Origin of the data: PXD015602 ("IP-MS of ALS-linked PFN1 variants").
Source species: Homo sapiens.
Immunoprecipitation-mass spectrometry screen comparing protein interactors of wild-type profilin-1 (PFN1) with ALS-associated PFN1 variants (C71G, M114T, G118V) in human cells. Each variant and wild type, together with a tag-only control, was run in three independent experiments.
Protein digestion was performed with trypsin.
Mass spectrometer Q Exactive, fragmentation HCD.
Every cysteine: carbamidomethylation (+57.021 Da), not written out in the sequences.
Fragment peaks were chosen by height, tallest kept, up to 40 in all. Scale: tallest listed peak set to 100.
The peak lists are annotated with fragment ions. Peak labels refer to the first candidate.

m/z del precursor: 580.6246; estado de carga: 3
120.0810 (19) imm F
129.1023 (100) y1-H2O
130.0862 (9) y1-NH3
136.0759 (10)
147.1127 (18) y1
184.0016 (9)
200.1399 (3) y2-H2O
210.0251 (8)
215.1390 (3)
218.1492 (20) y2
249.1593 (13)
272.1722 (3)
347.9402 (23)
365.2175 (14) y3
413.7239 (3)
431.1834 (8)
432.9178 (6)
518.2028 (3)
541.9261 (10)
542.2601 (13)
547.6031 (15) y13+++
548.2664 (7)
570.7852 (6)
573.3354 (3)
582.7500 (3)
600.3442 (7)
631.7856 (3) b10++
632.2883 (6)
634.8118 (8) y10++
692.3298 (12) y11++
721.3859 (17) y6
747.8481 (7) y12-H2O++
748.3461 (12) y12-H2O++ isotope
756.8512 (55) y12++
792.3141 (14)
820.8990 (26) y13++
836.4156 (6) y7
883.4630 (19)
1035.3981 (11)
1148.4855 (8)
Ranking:
1) VKEDRFEN(+0.98)NELFAK | highly likely, 95%
Elemental formula: C77H118N20O26
Theoretical neutral mass: 1738.8526 Da
Matched intensity: 63%
Backbone bonds with an ion: 10 of 13
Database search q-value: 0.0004
Taxon: Homo sapiens
Measured neutral mass: 1738.852 Da
Order not fixed by the main ion series: R5-E7, N9-E10